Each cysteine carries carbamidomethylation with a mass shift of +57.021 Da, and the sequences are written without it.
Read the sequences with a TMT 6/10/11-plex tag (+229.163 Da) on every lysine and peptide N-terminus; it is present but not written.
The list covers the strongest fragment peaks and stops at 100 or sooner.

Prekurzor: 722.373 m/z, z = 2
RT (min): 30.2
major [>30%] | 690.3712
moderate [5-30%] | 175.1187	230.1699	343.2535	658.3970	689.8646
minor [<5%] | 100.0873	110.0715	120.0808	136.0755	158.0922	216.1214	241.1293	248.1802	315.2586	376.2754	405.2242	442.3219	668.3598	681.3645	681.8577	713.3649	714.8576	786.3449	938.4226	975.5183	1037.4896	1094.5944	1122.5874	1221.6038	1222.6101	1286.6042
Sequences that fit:
#1 LVTDTSEFM(+15.99)R (confidence 99%)
Mods: oxidation on M9 | Elemental formula: C59[13C]4H103N14[15N]O21S | Source protein: Serine/threonine protein kinase (DQK91_17590, A0A6P1ZDN5) | Residues: 24-33 | Organism: Oceanidesulfovibrio marinus | Residues the ladder does not order: T3-D4, T5-E7
Ion assignments: y1+ 175.1187 | y6+ 786.3449 | b1+ 343.2535 | b2+ 442.3219 | b4+ 658.3970 | b7+ 975.5183 | b8+ 1122.5874 | y1-NH3+ 158.0922 | y3-CH4SO+ 405.2242 | y8-CH4SO+ 938.4226 | y9-CH4SO+ 1037.4896 | a1+ 315.2586 | a8+ 1094.5944 | precursor-CH4SO++ 690.3712 | precursor-H2O++ 713.3649 | F immonium 120.0808 | intact tag 230.1699

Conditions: The sample derives from Oceanidesulfovibrio marinus. Experimental condition: run type: fraction series; strain: CS1; material: cells. Proteolysis: trypsin. Instrument: Q Exactive Plus, HCD.